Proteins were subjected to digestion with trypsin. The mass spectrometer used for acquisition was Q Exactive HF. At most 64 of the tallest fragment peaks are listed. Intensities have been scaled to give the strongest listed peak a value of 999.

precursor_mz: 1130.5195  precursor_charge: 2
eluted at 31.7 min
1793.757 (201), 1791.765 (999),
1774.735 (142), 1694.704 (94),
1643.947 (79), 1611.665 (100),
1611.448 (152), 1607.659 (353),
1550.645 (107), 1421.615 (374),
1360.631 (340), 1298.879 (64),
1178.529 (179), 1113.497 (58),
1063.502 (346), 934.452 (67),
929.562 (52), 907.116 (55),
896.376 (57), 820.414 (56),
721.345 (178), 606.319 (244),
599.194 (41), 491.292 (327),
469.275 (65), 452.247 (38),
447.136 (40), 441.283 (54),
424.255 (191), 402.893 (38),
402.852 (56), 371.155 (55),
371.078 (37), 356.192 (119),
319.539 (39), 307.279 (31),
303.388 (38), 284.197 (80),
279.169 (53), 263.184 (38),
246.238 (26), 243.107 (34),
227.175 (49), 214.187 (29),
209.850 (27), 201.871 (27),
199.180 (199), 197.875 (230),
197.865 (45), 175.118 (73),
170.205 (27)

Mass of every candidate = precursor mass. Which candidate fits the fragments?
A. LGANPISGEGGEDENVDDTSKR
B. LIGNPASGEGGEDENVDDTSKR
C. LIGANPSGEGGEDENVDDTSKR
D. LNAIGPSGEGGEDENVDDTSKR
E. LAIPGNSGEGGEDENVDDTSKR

C, which is LIGANPSGEGGEDENVDDTSKR.

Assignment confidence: 0.99
Fragment ions: 1791.765: y(17), 1421.615: y(13), 1607.659: y(15), 1063.502: y(9), 491.292: y(4), 606.319: y(5), 199.180: a(2), 1178.529: y(10), 721.345: y(6), 1774.735: y(17)-NH3, 356.192: int IGAN, 1550.645: y(14), 1694.704: y(16), 284.197: b(3), 175.118: y(1), 934.452: y(8), 469.275: b(5), 896.376: y(17)^2, 820.414: y(7), 371.155: int PSGE, 441.283: a(5), 227.175: b(2), 452.247: b(5)-NH3, 243.107: int GAN